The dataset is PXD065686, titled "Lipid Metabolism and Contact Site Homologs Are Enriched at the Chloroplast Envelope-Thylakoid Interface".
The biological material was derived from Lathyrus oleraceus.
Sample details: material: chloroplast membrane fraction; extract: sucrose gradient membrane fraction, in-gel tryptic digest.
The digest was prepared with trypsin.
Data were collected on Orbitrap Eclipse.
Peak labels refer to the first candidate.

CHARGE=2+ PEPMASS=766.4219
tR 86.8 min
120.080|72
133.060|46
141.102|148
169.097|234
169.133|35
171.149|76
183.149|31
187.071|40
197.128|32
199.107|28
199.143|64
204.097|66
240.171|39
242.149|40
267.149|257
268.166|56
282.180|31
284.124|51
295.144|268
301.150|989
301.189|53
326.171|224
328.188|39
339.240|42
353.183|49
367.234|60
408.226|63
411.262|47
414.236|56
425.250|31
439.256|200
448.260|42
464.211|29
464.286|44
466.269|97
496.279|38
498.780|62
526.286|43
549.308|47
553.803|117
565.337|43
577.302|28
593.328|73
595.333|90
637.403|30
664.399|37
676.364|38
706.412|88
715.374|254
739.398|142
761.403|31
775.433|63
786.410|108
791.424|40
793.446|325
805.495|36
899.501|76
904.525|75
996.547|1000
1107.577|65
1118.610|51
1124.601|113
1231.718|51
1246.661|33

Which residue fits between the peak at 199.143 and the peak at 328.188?
The interval measures 129.045 and matches glutamate (E), residue mass 129.043.

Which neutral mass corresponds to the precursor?
1530.829 Da; that is (m/z − 1.00728) times 2.

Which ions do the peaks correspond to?
* 133.060 = y1
* 204.097 = y2
* 301.150 = y3
* 414.236 = y4
* 739.398 = y7
* 199.143 = b2
* 328.188 = b3
* 526.286 = b5
* 793.446 = b8
* 1118.610 = b11
* 187.071 = y2-NH3
* 284.124 = y3-NH3
* 775.433 = b8-H2O
* 171.149 = a2
* 268.166 = internal PGI
* 282.180 = internal IPA
* 326.171 = internal VEP
* 353.183 = internal PTPG
* 367.234 = internal GIPV
* 439.256 = internal IPVE
* 464.286 = internal PGIPV
* 466.269 = internal PTPGI
* 593.328 = internal PGIPVE

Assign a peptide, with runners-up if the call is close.
- VVEPTPGIPVEIPAN: 99%
Likely also present: FFIQPLAPTEAAAR, charge 2, m/z 766.42; its peaks: b2 295.144, b3 408.226, y7 715.374, y8 786.410, y10 996.547, y11 1124.601